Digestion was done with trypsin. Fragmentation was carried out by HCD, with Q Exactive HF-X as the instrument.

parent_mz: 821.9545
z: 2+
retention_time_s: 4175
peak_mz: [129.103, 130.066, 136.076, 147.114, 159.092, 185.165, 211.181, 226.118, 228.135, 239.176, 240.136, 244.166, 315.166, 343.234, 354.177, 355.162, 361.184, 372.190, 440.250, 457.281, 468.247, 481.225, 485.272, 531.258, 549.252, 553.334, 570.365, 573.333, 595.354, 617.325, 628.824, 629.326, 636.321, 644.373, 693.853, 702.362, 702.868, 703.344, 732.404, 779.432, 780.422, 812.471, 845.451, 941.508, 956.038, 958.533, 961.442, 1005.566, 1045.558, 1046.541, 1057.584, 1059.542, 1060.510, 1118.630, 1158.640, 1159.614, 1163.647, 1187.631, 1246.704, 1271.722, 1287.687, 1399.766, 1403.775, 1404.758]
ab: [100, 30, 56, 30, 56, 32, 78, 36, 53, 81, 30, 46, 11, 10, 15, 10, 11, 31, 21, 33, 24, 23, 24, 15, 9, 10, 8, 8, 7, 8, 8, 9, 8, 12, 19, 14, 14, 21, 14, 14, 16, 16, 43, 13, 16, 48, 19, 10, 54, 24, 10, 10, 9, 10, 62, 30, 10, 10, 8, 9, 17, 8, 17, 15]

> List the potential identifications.
GSLNIISSSDVINVPK
Match probability: 0.99

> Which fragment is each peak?
147.114 [y1]; 244.166 [y2]; 343.234 [y3]; 457.281 [y4]; 570.365 [y5]; 958.533 [y9]; 1045.558 [y10]; 1158.640 [y11]; 1271.722 [y12]; 372.190 [b4]; 485.272 [b5]; 1399.766 [b14]; 129.103 [y1-H2O]; 440.250 [y4-NH3]; 553.334 [y5-NH3]; 941.508 [y9-NH3]; 240.136 [b3-H2O]; 354.177 [b4-H2O]; 355.162 [b4-NH3]; 468.247 [b5-NH3]; 315.166 [internal SLN]